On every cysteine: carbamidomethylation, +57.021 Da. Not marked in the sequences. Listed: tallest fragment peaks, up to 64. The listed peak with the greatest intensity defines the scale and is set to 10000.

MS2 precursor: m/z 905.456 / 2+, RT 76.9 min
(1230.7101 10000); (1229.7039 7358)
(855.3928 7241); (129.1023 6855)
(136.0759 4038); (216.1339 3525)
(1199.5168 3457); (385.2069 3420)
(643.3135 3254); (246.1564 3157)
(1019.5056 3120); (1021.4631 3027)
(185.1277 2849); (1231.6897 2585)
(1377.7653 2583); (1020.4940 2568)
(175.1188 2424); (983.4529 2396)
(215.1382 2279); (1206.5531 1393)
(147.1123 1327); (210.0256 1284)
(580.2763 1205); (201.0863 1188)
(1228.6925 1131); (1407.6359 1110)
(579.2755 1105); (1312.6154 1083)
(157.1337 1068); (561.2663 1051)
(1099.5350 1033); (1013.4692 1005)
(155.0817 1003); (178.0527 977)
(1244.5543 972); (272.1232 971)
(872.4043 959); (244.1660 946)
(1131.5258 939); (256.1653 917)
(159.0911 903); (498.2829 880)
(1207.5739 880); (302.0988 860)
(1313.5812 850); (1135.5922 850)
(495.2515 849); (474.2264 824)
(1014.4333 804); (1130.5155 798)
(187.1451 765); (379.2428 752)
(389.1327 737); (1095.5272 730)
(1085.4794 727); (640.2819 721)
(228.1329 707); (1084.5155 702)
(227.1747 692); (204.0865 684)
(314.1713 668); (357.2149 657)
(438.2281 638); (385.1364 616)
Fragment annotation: 147.1123 y1 +K, 438.2281 y4 +GAY, 495.2515 y5 +G, 1013.4692 y9, 1084.5155 y10 +A, 1199.5168 y11 +D, 1312.6154 y12 +I, 185.1277 b2 +LA, 256.1653 b3 +A, 385.2069 b4 +E, 498.2829 b5 +I, 129.1023 y1-H2O, 157.1337 a2, 357.2149 a4, 136.0759 immonium Y
Peptide: LAAEIIDAFNEQGGAYK
Confidence: 0.99
Modifications: none
Formula: C81H124N20O27
Calculated monoisotopic mass: 1808.8945 Da
Intensity explained: 25%
Cleavages seen: 10 of 16
Measured neutral mass: 1808.897 Da

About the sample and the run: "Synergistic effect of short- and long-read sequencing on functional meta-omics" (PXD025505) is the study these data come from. Proteins co-extracted from frozen feces (Qiagen AllPrep, APP buffer precipitation); 1 µg run into one SDS gel band, in-gel reduction, alkylation and trypsin digestion; nanoLC-MS/MS with a 120 min gradient on a Q Exactive HF, data-dependent top-10. Recorded for this sample: organism: human gut metagenome; material: feces; clinical group: healthy; extract: protein fraction from sequential DNA/RNA/protein extraction, in-gel tryptic digest. The proteins underwent trypsin digestion. Run on Q Exactive HF.